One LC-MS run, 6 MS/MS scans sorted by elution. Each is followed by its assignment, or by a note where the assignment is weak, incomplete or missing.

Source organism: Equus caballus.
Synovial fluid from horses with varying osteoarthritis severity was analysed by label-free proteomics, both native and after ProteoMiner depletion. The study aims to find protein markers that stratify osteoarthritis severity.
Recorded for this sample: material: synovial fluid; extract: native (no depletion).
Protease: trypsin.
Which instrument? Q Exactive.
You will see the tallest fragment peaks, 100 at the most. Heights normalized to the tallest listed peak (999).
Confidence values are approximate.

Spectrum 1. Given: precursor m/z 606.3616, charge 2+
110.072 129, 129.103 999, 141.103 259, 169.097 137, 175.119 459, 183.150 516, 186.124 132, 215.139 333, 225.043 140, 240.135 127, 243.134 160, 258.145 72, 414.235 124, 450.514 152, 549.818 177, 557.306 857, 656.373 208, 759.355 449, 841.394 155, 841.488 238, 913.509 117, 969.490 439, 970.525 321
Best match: LKEK[Carbamidomethyl]VPVGER (likely)
Peaks accounted for: [(175.119, "y1"), (557.306, "y5"), (656.373, "y6"), (841.488, "y7"), (970.525, "y8"), (549.818, "y9 2+"), (414.235, "int(EK[Carbamidomethyl]V)")]

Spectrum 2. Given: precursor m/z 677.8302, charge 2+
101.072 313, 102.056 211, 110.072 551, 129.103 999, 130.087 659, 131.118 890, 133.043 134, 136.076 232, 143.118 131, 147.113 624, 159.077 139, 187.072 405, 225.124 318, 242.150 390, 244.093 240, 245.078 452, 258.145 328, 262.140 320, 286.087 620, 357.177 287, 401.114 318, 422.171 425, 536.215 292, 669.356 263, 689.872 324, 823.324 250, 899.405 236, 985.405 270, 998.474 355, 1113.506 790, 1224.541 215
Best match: LQDVDDASITQK with a sodium ion in place of a proton (+21.982 Da); the site is not settled (possible)
Peaks accounted for: [(147.113, "y1"), (899.405, "y8"), (998.474, "y9"), (1113.506, "y10"), (242.150, "b2"), (357.177, "b3"), (129.103, "y1-H2O"), (130.087, "y1-NH3"), (258.145, "y2-NH3"), (1224.541, "y11-NH3"), (225.124, "b2-NH3"), (101.072, "imm(Q)")]

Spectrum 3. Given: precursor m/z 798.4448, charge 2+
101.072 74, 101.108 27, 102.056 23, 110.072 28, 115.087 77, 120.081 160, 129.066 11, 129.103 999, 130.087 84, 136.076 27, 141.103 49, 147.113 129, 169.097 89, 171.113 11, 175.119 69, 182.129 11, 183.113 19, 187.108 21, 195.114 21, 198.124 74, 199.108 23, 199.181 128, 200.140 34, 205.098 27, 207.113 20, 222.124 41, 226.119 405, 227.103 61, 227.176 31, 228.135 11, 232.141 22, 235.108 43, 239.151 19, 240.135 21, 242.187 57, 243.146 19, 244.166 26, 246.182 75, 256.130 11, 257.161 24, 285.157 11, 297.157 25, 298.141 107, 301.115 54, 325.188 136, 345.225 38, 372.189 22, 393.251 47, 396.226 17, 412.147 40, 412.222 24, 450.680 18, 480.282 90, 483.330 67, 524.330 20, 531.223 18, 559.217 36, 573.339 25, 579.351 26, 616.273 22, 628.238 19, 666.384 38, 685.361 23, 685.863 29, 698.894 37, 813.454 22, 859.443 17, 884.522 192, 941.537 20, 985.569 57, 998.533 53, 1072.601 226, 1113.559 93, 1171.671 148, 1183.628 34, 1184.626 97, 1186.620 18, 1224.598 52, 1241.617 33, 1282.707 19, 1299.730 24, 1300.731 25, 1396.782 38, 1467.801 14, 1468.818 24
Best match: LLKQN[Deamidated]GQFSVSFVK (confident)
Peaks accounted for: [(147.113, "y1"), (246.182, "y2"), (393.251, "y3"), (480.282, "y4"), (579.351, "y5"), (666.384, "y6"), (813.454, "y7"), (998.533, "y9"), (1113.559, "y10"), (1241.617, "y11"), (685.361, "y12 2+"), (227.176, "b2"), (483.330, "b4"), (129.103, "y1-H2O"), (130.087, "y1-NH3"), (1224.598, "y11-NH3"), (1186.620, "b11-NH3"), (199.181, "a2"), (301.115, "int(QN[Deamidated]G)"), (372.189, "int(KQN[Deamidated])"), (101.072, "imm(Q)"), (101.108, "imm(K)"), (120.081, "imm(F)"), (685.863, "y12 2+ M+1")]

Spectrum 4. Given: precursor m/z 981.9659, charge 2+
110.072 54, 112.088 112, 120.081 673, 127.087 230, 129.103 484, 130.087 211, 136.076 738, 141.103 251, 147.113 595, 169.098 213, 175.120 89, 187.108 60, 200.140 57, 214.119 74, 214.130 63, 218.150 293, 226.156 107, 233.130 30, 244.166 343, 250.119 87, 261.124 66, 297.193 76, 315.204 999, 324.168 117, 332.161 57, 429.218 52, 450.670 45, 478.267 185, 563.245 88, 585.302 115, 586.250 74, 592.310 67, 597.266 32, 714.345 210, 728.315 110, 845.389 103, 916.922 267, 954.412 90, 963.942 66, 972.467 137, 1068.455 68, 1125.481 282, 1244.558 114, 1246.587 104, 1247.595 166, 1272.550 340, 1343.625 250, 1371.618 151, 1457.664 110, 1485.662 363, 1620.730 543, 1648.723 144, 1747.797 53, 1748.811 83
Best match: C[Pyro-carbamidomethyl]PFPSRPENGFVNYPAK (likely)
Peaks accounted for: [(147.113, "y1"), (218.150, "y2"), (315.204, "y3"), (478.267, "y4"), (592.310, "y5"), (728.315, "b6"), (954.412, "b8"), (1068.455, "b9"), (1125.481, "b10"), (563.245, "b10 2+"), (1272.550, "b11"), (1371.618, "b12"), (1485.662, "b13"), (1648.723, "b14"), (129.103, "y1-H2O"), (130.087, "y1-NH3"), (200.140, "y2-H2O"), (297.193, "y3-H2O"), (1244.558, "a11"), (1343.625, "a12"), (1457.664, "a13"), (1620.730, "a14"), (141.103, "int(PA-CO)"), (169.098, "int(PA)"), (214.119, "int(VN)"), (233.130, "int(YP-CO)"), (261.124, "int(YP)"), (332.161, "int(FPS)"), (112.088, "imm(R-NH3)"), (120.081, "imm(F)"), (136.076, "imm(Y)")]

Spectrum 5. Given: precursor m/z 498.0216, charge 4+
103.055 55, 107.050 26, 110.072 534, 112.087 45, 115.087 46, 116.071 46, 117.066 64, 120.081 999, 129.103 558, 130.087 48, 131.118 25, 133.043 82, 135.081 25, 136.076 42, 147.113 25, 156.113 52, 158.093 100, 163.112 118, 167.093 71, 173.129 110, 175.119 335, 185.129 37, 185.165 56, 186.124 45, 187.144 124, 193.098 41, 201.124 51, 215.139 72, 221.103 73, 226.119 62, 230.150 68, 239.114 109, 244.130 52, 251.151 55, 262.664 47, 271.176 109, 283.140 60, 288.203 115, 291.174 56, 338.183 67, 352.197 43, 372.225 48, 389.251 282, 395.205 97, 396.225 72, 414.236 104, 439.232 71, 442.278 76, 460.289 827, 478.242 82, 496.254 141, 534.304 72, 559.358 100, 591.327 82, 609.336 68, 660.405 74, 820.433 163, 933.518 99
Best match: [Carbamidomethyl]-SLHTLFGDKLC[Carbamidomethyl]TVATLR (possible); or SLH[Carbamidomethyl]TLFGDKLC[Carbamidomethyl]TVATLR (unlikely)
Positional isomers that this scan does not fully resolve.
Peaks accounted for for the first candidate: [(175.119, "y1"), (288.203, "y2"), (389.251, "y3"), (460.289, "y4"), (559.358, "y5"), (660.405, "y6"), (820.433, "y7"), (933.518, "y8"), (395.205, "b3"), (496.254, "b4"), (609.336, "b5"), (158.093, "y1-NH3"), (271.176, "y2-NH3"), (372.225, "y3-NH3"), (186.124, "y3-H2O 2+"), (442.278, "y4-H2O"), (478.242, "b4-H2O"), (591.327, "b5-H2O"), (117.066, "a1"), (230.150, "a2"), (173.129, "int(TV-CO)"), (187.144, "int(TL-CO)"), (201.124, "int(TV)"), (215.139, "int(TL)"), (221.103, "int(HT-H2O)"), (239.114, "int(HT)"), (244.130, "int(DK)"), (251.151, "int(LH)"), (352.197, "int(LHT)"), (414.236, "int(GDKL)"), (110.072, "imm(H)"), (112.087, "imm(R-NH3)"), (120.081, "imm(F)"), (133.043, "imm(C(cam))")]

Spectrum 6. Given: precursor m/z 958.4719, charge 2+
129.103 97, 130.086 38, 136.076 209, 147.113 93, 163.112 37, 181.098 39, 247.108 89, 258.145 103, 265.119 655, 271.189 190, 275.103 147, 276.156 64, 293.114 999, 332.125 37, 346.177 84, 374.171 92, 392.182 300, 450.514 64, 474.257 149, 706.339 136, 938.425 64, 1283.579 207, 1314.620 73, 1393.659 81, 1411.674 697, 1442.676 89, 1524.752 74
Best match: EYVLPSFEVQVEPTEK with a sodium ion in place of a proton (+21.982 Da); the site is not settled (possible)
Peaks accounted for: [(147.113, "y1"), (276.156, "y2"), (474.257, "y4"), (1314.620, "y11"), (1411.674, "y12"), (706.339, "y12 2+"), (1524.752, "y13"), (293.114, "b2"), (392.182, "b3"), (1442.676, "b12"), (129.103, "y1-H2O"), (130.086, "y1-NH3"), (258.145, "y2-H2O"), (1393.659, "y12-H2O"), (275.103, "b2-H2O"), (374.171, "b3-H2O"), (265.119, "a2"), (136.076, "imm(Y)")]